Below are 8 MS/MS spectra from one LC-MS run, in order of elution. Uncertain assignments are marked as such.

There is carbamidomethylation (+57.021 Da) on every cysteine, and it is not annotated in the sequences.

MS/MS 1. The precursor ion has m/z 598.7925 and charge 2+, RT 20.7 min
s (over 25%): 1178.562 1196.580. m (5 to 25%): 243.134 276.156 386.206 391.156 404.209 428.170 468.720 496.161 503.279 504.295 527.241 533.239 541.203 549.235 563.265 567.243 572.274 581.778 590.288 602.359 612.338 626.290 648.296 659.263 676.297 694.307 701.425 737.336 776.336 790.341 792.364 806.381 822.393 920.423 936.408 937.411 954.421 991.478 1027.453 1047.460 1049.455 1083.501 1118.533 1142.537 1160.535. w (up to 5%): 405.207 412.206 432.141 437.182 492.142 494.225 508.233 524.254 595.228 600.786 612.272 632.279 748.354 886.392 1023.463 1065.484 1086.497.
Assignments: y2 276.156 | y3 404.209 | y4 503.279 | y5 602.359 | y6 701.425 | y9 1083.501 | b2 243.134 | b4 496.161 | b5 595.228 | b6 694.307 | y3-H2O 386.206 | y8-NH3 937.411 | y8-H2O^2 468.720 | y9-H2O 1065.484 | y9-H2O^2 533.239 | b6-H2O 676.297 | b7-NH3 776.336 | p-NH3^2 590.288 | p 1196.580
Ranking: {"LEDNVVVQEK plus an aluminium ion in place of three protons (+23.958 Da), site not determined": 0.90}

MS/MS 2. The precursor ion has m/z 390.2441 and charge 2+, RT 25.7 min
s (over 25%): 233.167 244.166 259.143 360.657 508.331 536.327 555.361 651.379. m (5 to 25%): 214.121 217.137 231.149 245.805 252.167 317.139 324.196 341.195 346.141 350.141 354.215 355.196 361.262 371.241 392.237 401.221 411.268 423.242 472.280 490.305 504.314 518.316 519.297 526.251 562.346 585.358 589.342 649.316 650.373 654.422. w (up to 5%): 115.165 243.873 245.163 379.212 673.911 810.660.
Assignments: y2 244.166 | y6 651.379 | b4 423.242 | b5 536.327 | b5-H2O 518.316 | b5-NH3 519.297
Ranking: {"KS[Dehydrated]QPIPK": 0.70}

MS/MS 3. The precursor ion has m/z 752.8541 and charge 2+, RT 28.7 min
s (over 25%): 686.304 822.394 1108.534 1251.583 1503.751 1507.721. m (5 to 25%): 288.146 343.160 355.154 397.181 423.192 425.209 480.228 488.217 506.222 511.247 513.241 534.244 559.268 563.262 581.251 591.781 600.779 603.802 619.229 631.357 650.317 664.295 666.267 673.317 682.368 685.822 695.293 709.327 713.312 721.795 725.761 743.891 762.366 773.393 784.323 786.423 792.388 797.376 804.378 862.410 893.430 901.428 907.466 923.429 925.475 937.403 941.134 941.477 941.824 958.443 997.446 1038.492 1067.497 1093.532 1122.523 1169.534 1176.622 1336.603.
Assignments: y12 1169.534 | b4 423.192 | b6 581.251 | b8 709.327 | b9 822.394 | b10 923.429 | b12 1108.534 | y6-NH3 666.267 | b5-H2O 506.222 | b9-H2O 804.378
Ranking: {"TAYSTGGAITNAYTN": 0.99}
Molecular formula: C64H97N17O25

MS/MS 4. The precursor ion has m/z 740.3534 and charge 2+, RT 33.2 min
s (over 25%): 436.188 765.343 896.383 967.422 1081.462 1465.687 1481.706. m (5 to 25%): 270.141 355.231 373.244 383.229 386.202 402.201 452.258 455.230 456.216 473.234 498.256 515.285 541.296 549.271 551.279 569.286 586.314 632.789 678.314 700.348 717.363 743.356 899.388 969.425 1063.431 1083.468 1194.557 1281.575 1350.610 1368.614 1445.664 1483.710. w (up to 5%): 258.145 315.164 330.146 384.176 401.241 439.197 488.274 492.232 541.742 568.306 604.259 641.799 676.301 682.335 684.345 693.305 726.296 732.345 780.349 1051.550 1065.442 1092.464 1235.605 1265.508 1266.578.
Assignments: none made
Ranking: unknown

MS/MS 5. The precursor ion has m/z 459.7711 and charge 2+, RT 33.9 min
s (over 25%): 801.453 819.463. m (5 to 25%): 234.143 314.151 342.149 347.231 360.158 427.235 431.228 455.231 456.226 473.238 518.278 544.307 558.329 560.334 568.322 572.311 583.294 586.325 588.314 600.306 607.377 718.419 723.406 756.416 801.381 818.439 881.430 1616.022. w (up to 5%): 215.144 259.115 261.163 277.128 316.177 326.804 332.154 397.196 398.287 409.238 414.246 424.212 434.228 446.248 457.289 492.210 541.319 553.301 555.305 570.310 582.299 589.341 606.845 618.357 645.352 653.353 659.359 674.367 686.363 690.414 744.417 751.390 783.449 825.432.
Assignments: y2 234.143 | y3 347.231 | y5 607.377 | y6 690.414 | y7 819.463 | b5 572.311 | y7-H2O 801.453 | int. ET[Dehydrated]FL 473.238
Ranking: {"VET[Dehydrated]FLLSK": 0.70, "VE[Dehydrated]TFLLSK": 0.20}

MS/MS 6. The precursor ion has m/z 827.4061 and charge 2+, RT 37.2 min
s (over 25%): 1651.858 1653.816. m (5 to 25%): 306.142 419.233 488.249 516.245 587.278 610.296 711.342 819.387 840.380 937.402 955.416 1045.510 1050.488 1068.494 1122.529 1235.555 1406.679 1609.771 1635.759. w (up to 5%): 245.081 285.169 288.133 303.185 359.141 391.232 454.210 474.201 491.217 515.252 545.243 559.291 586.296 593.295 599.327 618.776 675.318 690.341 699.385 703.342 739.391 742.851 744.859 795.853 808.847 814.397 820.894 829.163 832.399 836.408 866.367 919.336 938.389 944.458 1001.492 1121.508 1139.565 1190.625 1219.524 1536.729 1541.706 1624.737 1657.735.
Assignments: none made
Ranking: unassigned

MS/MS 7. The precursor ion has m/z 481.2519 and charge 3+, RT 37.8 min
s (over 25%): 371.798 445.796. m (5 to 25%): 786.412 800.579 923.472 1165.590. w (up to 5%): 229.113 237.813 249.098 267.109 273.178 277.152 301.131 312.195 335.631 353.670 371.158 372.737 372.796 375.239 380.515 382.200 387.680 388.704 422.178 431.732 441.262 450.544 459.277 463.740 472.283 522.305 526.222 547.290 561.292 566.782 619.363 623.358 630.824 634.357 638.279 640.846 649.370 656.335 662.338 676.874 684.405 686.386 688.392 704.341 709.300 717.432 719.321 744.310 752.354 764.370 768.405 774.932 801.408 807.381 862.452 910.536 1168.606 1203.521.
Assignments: y3 375.239 | y4 522.305 | y5 623.358 | y6 786.412 | y7 923.472 | y9 1165.590 | b2 277.152 | b5 656.335 | y6-H2O 768.405 | b6-H2O 801.408
Ranking: {"YILEHYTFLSR": 0.85}
Molecular formula: C69H100N16O18

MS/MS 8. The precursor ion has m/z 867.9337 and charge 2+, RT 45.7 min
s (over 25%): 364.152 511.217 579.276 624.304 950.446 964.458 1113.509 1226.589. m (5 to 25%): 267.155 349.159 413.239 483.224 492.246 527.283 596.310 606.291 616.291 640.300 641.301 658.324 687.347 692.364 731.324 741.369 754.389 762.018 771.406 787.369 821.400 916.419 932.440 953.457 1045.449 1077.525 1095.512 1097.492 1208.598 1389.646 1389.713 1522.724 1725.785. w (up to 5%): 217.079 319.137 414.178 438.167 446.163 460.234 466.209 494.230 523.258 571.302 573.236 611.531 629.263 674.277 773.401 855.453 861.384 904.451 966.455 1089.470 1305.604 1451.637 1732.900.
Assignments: none made
Ranking: no peptide assigned

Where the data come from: Taxonomy: Flavobacterium johnsoniae. Membranes pelleted by ultracentrifugation, inner membrane solubilized with N-lauroylsarcosine; FASP trypsin digestion; nanoElute2 60 min gradient, C18 25 cm column; timsTOF Pro PASEF; PEAKS label-free quantification. Proteins were digested with trypsin. Instrument used: timsTOF Pro.